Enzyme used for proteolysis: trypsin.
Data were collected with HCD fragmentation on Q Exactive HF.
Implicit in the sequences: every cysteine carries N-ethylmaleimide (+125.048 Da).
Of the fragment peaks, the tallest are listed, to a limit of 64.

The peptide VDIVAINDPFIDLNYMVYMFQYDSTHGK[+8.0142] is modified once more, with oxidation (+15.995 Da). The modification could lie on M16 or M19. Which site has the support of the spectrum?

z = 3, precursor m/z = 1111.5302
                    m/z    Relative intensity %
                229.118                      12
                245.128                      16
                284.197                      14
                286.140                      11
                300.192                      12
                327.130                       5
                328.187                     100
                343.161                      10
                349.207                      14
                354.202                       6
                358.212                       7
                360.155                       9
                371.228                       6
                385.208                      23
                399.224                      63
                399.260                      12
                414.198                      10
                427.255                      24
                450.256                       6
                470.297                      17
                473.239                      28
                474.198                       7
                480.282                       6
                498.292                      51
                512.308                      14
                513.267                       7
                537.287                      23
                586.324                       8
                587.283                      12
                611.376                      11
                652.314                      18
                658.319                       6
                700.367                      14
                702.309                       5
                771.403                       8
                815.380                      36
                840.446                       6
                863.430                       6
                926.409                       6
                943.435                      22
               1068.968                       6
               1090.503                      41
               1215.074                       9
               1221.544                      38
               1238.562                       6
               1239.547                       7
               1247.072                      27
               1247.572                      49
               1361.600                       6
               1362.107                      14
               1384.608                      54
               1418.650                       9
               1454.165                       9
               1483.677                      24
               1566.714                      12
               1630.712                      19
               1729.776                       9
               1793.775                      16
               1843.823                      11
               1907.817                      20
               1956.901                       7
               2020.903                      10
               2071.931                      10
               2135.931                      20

Judged by y(10) at 1221.544, y(11) at 1384.608 and y(12) at 1483.677, the fit is to M16 and not to M19. The modified site is M16, giving VDIVAINDPFIDLNYM[+15.9949]VYMFQYDSTHGK[+8.0142].

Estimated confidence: 99%
Ion assignments: {"y(3)": 349.207, "y(4)": 450.256, "y(5)": 537.287, "y(6)": 652.314, "y(7)": 815.380, "y(8)": 943.435, "y(9)": 1090.503, "y(10)": 1221.544, "y(11)": 1384.608, "y(12)": 1483.677, "y(13)": 1630.712, "y(14)": 1793.775, "y(15)": 1907.817, "y(16)": 2020.903, "y(17)": 2135.931, "y(20)^2+": 1247.072, "y(22)^2+": 1361.600, "b(3)": 328.187, "b(4)": 427.255, "b(5)": 498.292, "b(6)": 611.376, "b(8)": 840.446, "y(8)-17": 926.409, "y(13)-64": 1566.714, "y(14)-64": 1729.776, "y(15)-64": 1843.823, "y(16)-64": 1956.901, "y(17)-64": 2071.931, "y(20)-64^2+": 1215.074, "y(20)-17^2+": 1238.562, "b(5)-18": 480.282, "a(3)": 300.192, "a(4)": 399.260, "a(5)": 470.297, "int(DI)": 229.118, "int(PF)": 245.128, "int(IVA)": 284.197, "int(NDP)": 327.130, "int(IND)": 343.161, "int(PFI)": 358.212, "int(DPF)": 360.155, "int(DIVA)": 399.224, "int(AIND)": 414.198, "int(DPFI)": 473.239, "int(NDPF)": 474.198, "int(PFIDL)": 586.324, "int(PFIDLN)": 700.367, "y(20)^2+ iso1": 1247.572, "y(22)^2+ iso1": 1362.107}